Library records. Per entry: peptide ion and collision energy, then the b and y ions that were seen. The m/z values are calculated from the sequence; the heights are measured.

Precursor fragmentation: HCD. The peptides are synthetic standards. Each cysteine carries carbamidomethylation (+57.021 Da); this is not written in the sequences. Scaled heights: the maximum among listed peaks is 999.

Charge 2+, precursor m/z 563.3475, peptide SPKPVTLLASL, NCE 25
  132.102(143) [y(1)]
  185.092(23) [b(2)]
  219.134(999) [y(2)]
  290.171(239) [y(3)]
  313.187(89) [b(3)]
  362.224(161) [b(7)^2]
  403.255(67) [y(4)]
  418.766(858) [b(8)^2]
  454.284(775) [b(9)^2]
  497.800(370) [b(10)^2]
  509.308(60) [b(5)]
  516.339(15) [y(5)]
  519.832(9) [y(10)^2]
  610.356(102) [b(6)]
  617.387(10) [y(6)]
  723.440(699) [b(7)]
  813.508(23) [y(8)]
  836.524(685) [b(8)]
  907.561(919) [b(9)]
  941.603(12) [y(9)]
  994.593(110) [b(10)]

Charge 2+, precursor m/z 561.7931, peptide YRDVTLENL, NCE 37
  132.102(267) [y(1)]
  246.145(227) [y(2)]
  318.161(35) [b(5)^2]
  320.172(126) [b(2)]
  374.703(16) [b(6)^2]
  435.199(373) [b(3)]
  439.224(11) [b(7)^2]
  534.267(234) [b(4)]
  589.319(13) [y(5)]
  635.315(857) [b(5)]
  748.399(779) [b(6)]
  877.441(999) [b(7)]
  991.484(312) [b(8)]

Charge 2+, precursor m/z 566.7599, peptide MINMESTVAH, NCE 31
  156.077(446) [y(1)]
  227.114(440) [y(2)]
  245.132(575) [b(2)]
  326.182(148) [y(3)]
  359.175(540) [b(3)]
  387.676(32) [y(7)^2]
  427.230(125) [y(4)]
  444.698(30) [y(8)^2]
  490.215(35) [b(4)]
  501.240(27) [y(9)^2]
  514.262(413) [y(5)]
  619.258(29) [b(5)]
  643.305(445) [y(6)]
  774.345(325) [y(7)]
  888.388(999) [y(8)]
  1001.472(92) [y(9)]